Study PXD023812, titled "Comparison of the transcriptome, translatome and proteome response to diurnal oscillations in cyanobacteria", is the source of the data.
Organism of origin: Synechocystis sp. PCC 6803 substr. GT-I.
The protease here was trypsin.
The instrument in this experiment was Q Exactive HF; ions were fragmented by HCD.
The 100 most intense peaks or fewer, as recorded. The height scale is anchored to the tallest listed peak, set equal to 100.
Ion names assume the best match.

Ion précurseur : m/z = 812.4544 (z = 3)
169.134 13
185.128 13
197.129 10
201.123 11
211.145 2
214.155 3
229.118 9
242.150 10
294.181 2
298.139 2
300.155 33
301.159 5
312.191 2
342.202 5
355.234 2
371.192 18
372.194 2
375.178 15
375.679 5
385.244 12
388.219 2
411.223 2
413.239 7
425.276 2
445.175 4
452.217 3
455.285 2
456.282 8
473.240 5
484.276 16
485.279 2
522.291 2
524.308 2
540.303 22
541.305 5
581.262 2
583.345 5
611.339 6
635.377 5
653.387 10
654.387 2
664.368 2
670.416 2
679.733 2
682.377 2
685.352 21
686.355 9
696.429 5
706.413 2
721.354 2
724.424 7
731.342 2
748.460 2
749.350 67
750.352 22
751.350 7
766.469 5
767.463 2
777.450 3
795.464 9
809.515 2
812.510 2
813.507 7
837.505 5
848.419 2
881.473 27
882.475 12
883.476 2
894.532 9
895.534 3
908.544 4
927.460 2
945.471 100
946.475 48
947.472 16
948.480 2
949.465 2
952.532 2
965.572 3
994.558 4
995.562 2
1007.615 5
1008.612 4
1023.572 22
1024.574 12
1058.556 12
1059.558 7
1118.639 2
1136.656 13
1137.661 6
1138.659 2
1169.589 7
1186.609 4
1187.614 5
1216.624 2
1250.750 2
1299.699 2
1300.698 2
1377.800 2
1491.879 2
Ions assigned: y4 at 452.217 | y5 at 581.262 | y7 at 749.350 | y7++ at 375.178 | y8 at 848.419 | y9 at 945.471 | y9++ at 473.240 | y10 at 1058.556 | y11 at 1186.609 | y12 at 1299.699 | b2 at 185.128 | b3 at 300.155 | b4 at 413.239 | b5 at 484.276 | b7 at 682.377 | b8 at 795.464 | b9 at 908.544 | b10 at 1023.572 | b11 at 1136.656 | b13 at 1377.800 | y4-CH4SO at 388.219 | y7-CH4SO at 685.352 | y7-H2O at 731.342 | y9-CH4SO at 881.473 | y9-H2O at 927.460 | y10-CH4SO at 994.558 | y11-NH3 at 1169.589 | b7-H2O at 664.368 | b8-H2O at 777.450 | b11-H2O at 1118.639 | a4 at 385.244 | a5 at 456.282 | a7 at 654.387 | a8 at 767.463 | int PV-CO at 169.134 | int PV at 197.129 | int DI-CO at 201.123 | int LP at 211.145 | int LQ-CO at 214.155 | int DI at 229.118 | int LQ at 242.150 | int PVP at 294.181 | int PAE at 298.139 | int PTI at 312.191 | int ILD at 342.202 | int ILQ at 355.234 | int ADIA at 371.192 | int PTIL at 425.276 | int PAEM[Oxidation] at 445.175 | int ILDI at 455.285 | int PTILD at 540.303 | int PTILDI at 653.387 | b3 13C at 301.159 | int ADIA 13C at 372.194 | y7++ 13C at 375.679 | b5 13C at 485.279 | int PTILD 13C at 541.305 | y7-CH4SO 13C at 686.355 | y7 13C at 750.352 | y7 13C2 at 751.350 | y9-CH4SO 13C at 882.475 | y9-CH4SO 13C2 at 883.476 | y9 13C at 946.475 | y9 13C2 at 947.472 | y9 13C3 at 948.480 | y10-CH4SO 13C at 995.562 | b10 13C at 1024.574 | y10 13C at 1059.558 | b11 13C at 1137.661 | b11 13C2 at 1138.659 | y11 13C at 1187.614 | y12 13C at 1300.698
Suggested sequence: LADIAPTILDILQLPVPAEM[Oxidation]TGK
Estimated probability: 0.99
Calculated monoisotopic mass: 2434.3393 Da; Mass error: +0.8 ppm; Source protein: 2,3-bisphosphoglycerate-independent phosphoglycerate mutase (gpmI, P74507); Position in protein: 489-511; Species: Synechocystis sp.; Residues the ladder does not order: L1-A2, P6-T7, P17-A18, M20-K23